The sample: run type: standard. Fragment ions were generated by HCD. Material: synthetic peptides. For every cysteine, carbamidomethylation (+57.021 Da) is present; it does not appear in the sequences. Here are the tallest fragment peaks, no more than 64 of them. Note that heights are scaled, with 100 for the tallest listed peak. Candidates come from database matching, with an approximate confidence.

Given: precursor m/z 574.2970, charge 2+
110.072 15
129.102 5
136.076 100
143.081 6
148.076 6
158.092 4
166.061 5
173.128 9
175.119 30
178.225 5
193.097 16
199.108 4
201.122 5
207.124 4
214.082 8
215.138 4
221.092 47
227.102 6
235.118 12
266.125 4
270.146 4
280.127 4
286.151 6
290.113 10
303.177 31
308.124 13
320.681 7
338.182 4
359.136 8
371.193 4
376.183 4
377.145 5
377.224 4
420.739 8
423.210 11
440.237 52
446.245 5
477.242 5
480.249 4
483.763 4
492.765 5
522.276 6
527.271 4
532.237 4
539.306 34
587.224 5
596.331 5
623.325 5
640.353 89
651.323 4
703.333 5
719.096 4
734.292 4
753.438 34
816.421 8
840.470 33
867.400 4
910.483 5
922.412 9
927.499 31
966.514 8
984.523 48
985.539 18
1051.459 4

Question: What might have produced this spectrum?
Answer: YGSSLTVHQR
Confidence: confident, 99%

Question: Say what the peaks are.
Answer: y1+ 175.119; y2+ 303.177; y3+ 440.237; y4+ 539.306; y5+ 640.353; y5++ 320.681; y6+ 753.438; y6++ 377.224; y7+ 840.470; y7++ 420.739; y8+ 927.499; y9+ 984.523; y9++ 492.765; b2+ 221.092; b3+ 308.124; b8++ 423.210; y1-NH3+ 158.092; y2-NH3+ 286.151; y4-NH3+ 522.276; y5-NH3+ 623.325; y8-NH3+ 910.483; y9-H2O+ 966.514; y9-H2O++ 483.763; b3-H2O+ 290.113; b4-H2O+ 377.145; a2+ 193.097; a3+ 280.127; internal-SL-CO 173.128; internal-SL 201.122; internal-LT 215.138; internal-HQ 266.125; internal-TVH 338.182; immonium H 110.072; immonium Y 136.076

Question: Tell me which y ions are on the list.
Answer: y1, y2, y3, y4, y5, y6, y7, y8 and y9.

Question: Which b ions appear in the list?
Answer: b2, b3 and b8.